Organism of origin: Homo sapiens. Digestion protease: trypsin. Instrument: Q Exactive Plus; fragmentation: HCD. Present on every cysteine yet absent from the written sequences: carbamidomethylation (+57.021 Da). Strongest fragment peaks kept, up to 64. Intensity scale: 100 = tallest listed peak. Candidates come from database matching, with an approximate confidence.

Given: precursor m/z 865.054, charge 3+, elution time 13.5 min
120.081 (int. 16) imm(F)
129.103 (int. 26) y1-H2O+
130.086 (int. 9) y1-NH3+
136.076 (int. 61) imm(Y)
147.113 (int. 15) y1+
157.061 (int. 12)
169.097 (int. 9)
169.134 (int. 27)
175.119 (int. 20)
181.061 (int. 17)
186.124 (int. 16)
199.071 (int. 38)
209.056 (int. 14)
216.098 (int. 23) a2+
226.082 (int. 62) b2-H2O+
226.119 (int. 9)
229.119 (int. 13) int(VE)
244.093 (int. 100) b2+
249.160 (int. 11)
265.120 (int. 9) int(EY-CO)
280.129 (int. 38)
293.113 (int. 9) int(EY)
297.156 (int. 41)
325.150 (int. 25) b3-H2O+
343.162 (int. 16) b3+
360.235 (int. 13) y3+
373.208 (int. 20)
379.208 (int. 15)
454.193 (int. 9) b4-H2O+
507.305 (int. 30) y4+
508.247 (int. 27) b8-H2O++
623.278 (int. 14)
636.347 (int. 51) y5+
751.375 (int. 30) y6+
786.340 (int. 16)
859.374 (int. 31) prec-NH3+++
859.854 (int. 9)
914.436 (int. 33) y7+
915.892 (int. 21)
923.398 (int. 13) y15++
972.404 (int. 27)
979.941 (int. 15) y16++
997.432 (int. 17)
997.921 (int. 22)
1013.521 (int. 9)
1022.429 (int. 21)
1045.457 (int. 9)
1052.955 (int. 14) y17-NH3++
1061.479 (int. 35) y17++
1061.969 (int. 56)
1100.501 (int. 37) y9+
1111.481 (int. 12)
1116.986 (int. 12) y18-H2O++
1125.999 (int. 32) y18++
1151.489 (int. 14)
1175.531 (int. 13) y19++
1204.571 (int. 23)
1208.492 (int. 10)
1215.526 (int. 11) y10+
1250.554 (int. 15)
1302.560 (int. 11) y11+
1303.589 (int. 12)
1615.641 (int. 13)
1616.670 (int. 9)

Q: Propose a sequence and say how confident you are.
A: ENVEYIEREESDGEYDEFGRK
Probability: 0.99

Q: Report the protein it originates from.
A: Zinc finger Ran-binding domain-containing protein 2 (ZRANB2, O95218), residues 110 to 130.

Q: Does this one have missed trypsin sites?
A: Yes: after R8 and R20 (2 in all).